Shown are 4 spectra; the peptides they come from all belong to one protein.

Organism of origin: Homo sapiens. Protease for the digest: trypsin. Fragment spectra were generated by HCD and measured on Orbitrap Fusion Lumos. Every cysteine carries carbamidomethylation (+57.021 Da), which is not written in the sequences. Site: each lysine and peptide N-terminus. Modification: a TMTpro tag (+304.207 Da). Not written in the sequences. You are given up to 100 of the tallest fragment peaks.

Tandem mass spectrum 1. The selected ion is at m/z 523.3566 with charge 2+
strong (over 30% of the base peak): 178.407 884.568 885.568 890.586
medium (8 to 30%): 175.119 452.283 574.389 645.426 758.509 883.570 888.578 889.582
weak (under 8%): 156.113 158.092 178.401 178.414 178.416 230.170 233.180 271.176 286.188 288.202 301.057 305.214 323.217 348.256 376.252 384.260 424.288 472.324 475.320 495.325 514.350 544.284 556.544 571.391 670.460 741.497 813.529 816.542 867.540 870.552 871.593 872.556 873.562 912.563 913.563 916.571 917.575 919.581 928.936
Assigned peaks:
* 175.12 = y1 +R
* 288.20 = y2 +I
* 472.32 = y4 +AL
* 571.39 = y5 +V
* 670.46 = y6 +V
* 376.25 = b1 +A
* 475.32 = b2 +V
* 574.39 = b3 +V
* 645.43 = b4 +A
* 758.51 = b5 +L
* 871.59 = b6 +I
* 158.09 = y1-NH3
* 271.18 = y2-NH3
* 384.26 = y3-NH3
* 348.26 = a1
* 514.35 = parent-H2O²⁺
* 305.21 = cleaved tag
Peptide call: AVVALIR
Estimated confidence: high, 99%

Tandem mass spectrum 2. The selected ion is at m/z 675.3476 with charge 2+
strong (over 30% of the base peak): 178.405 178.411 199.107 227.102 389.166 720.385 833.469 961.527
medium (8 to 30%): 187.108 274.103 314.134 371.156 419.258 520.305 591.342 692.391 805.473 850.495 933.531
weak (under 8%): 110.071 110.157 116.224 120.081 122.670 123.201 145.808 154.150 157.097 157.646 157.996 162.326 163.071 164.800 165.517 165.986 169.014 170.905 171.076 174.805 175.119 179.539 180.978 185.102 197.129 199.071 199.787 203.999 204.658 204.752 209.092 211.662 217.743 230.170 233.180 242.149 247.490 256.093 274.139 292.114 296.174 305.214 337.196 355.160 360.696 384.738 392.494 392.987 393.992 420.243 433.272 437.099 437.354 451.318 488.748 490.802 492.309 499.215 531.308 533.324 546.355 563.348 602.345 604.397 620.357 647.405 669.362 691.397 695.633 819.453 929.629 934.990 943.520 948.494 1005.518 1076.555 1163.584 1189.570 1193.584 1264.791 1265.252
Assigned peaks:
* 163.07 = y2 +SG
* 292.11 = y3 +E
* 389.17 = y4 +P
* 419.26 = b1 +N
* 520.31 = b2 +T
* 591.34 = b3 +A
* 720.39 = b4 +E
* 833.47 = b5 +L
* 961.53 = b6 +Q
* 274.10 = y3-H2O
* 371.16 = y4-H2O
* 499.22 = y5-H2O
* 943.52 = b6-H2O
* 492.31 = a2
* 563.35 = a3
* 692.39 = a4
* 805.47 = a5
* 933.53 = a6
* 199.11 = int(PE-CO)
* 209.09 = int(PE-H2O)
* 227.10 = int(PE)
* 242.15 = int(LQ)
* 314.13 = int(PES)
* 355.16 = int(QPE)
* 305.21 = cleaved tag
Peptide call: NTAELQPESG
Estimated confidence: high, 99%

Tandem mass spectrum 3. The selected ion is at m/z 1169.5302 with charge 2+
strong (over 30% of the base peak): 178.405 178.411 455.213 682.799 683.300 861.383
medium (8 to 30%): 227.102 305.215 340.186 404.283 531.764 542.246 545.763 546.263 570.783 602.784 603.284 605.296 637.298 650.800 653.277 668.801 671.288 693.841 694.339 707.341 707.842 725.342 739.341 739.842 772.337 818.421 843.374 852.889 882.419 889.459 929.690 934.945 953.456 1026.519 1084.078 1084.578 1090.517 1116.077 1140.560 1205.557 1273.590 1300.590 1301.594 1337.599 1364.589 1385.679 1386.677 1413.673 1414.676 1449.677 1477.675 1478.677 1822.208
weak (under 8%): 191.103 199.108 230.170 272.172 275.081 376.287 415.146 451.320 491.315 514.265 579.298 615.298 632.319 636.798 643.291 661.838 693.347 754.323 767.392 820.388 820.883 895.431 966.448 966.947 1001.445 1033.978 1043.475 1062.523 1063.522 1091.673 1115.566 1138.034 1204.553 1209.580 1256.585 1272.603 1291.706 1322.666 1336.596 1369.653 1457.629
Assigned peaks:
* 191.10 = y2 +TA
* 861.38 = y8
* 404.28 = b1 +V
* 491.32 = b2 +S
* 767.39 = b4 +M(ox)E
* 882.42 = b5 +D
* 953.46 = b6 +A
* 1090.52 = b7 +H
* 1204.55 = b8 +N
* 1364.59 = b9 +C
* 682.80 = b9²⁺
* 1477.68 = b10 +I
* 739.34 = b10²⁺
* 966.45 = b14²⁺
* 843.37 = y8-H2O
* 818.42 = b5-CH4SO
* 889.46 = b6-CH4SO
* 1026.52 = b7-CH4SO
* 1140.56 = b8-CH4SO
* 1300.59 = b9-CH4SO
* 1413.67 = b10-CH4SO
* 1001.45 = b15-NH3²⁺
* 376.29 = a1
* 1062.52 = a7
* 1336.60 = a9
* 1449.68 = a10
* 305.22 = cleaved tag
* 683.30 = b9²⁺ iso1
* 739.84 = b10²⁺ iso1
* 966.95 = b14²⁺ iso1
* 1063.52 = a7 iso1
* 1205.56 = b8 iso1
* 1301.59 = b9-CH4SO iso1
* 1337.60 = a9 iso1
* 1414.68 = b10-CH4SO iso1
* 1478.68 = b10 iso1
Peptide call: VSM(ox)EDAHNCIPELDSETA
Estimated confidence: high, 99%

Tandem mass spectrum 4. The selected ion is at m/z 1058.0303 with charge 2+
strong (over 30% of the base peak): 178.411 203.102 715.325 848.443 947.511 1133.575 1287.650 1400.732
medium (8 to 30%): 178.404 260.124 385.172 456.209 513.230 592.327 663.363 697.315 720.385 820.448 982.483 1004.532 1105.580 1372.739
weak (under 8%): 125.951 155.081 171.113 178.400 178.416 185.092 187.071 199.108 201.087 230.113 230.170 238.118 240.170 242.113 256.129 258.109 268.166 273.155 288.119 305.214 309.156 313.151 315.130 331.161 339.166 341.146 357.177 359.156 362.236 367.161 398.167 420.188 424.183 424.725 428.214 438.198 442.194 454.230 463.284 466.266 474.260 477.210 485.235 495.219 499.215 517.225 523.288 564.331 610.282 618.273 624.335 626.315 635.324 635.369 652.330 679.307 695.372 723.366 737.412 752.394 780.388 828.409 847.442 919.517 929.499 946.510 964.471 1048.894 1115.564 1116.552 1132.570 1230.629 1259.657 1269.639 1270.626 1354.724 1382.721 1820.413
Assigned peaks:
* 203.10 = y2 +PS
* 260.12 = y3 +G
* 331.16 = y4 +A
* 517.23 = y6 +GE
* 618.27 = y7 +T
* 715.33 = y8 +P
* 828.41 = y9 +I
* 982.48 = y11 +PG
* 362.24 = b1 +G
* 463.28 = b2 +T
* 592.33 = b3 +E
* 663.36 = b4 +A
* 720.39 = b5 +G
* 848.44 = b6 +Q
* 947.51 = b7 +V
* 1004.53 = b8 +G
* 1133.58 = b9 +E
* 1230.63 = b10 +P
* 1287.65 = b11 +G
* 1400.73 = b12 +I
* 185.09 = y2-H2O
* 242.11 = y3-H2O
* 313.15 = y4-H2O
* 442.19 = y5-H2O
* 499.22 = y6-H2O
* 697.32 = y8-H2O
* 964.47 = y11-H2O
* 929.50 = b7-H2O
* 1115.56 = b9-H2O
* 1116.55 = b9-NH3
* 1269.64 = b11-H2O
* 1270.63 = b11-NH3
* 1382.72 = b12-H2O
* 564.33 = a3
* 635.37 = a4
* 820.45 = a6
* 919.52 = a7
* 1105.58 = a9
* 1259.66 = a11
* 1372.74 = a12
* 155.08 = int(PG)
* 171.11 = int(GI)
* 187.07 = int(GE)
* 199.11 = int(PT)
* 201.09 = int(EA)
* 238.12 = int(PTG-H2O)
* 256.13 = int(PTG)
* 258.11 = int(EAG)
* 268.17 = int(PGI)
* 288.12 = int(TGE)
* 315.13 = int(GEAG)
* 341.15 = int(GEPG)
* 359.16 = int(TEAG)
* 385.17 = int(PTGE)
* 456.21 = int(PTGEA)
* 466.27 = int(PGIPT)
* 513.23 = int(PTGEAG)
* 523.29 = int(PGIPTG)
* 305.21 = cleaved tag
Peptide call: GTEAGQVGEPGIPTGEAGPS
Estimated confidence: high, 99%

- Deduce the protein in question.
  Protein phosphatase 1G (PPM1G, O15355).

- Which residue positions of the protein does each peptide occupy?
  VSMEDAHNCIPELDSETA (37-54), GTEAGQVGEPGIPTGEAGPS (221-240), AVVALIR (331-337), NTAELQPESG (509-518).

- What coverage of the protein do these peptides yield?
  Of the 546 residues in the protein, the peptides cover 55, or 10%.